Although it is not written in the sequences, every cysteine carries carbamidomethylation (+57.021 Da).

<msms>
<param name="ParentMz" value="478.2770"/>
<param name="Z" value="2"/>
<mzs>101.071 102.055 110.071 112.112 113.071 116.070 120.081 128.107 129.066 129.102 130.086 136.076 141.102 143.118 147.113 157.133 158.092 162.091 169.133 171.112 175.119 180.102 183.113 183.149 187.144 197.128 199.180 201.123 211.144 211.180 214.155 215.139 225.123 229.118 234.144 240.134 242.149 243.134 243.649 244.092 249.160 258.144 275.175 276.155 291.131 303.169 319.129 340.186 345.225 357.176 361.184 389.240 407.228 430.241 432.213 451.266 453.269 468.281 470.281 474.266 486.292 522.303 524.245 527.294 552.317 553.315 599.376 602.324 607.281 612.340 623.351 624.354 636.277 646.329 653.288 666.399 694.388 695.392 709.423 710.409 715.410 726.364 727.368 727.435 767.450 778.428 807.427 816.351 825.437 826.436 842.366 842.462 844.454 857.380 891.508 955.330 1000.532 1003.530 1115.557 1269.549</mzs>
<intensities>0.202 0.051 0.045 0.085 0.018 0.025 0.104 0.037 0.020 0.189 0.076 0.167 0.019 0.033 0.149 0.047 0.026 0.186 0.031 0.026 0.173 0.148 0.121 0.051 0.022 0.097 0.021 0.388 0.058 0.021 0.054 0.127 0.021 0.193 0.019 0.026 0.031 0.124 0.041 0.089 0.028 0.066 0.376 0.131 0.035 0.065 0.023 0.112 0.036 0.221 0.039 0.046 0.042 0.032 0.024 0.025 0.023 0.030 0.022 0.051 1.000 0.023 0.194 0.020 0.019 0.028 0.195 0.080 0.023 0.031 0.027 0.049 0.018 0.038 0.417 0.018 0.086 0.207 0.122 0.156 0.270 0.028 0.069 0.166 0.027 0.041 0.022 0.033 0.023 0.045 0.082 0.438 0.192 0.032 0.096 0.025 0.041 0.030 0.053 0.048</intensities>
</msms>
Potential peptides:
#1 LDQIPLEK [firm, 99%]
PTMs: none; Error: +0.9 ppm; Backbone bonds with an ion: 7 of 7; Stretches of unproven order: none
Interpreted peaks: 101.071 -> imm(Q), 102.055 -> imm(E), 129.102 -> y1-H2O, 130.086 -> y1-NH3, 147.113 -> y1, 201.123 -> a2, 229.118 -> b2, 243.649 -> y4(2+), 258.144 -> y2-H2O, 276.155 -> y2, 340.186 -> internal-PLE, 357.176 -> b3, 389.240 -> y3, 453.269 -> internal-IPLE, 468.281 -> y4-H2O, 486.292 -> y4, 599.376 -> y5, 709.423 -> y6-H2O, 710.409 -> y6-NH3, 727.435 -> y6, 825.437 -> y7-NH3, 842.462 -> y7

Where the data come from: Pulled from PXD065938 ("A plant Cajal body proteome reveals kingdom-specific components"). The specimen is from Nicotiana benthamiana. Recorded for this sample: material: leaf nuclear fractions and isolated Cajal bodies; extract: fluorescence-activated sorted nuclei and particles, crosslink reversed; method: label-free, Orbitrap Exploris 480, top20 HCD; pooled peak list. Proteins were subjected to digestion with trypsin. These are deconvoluted peaks, so an ion of higher charge, the precursor included, can appear at its 1+ m/z.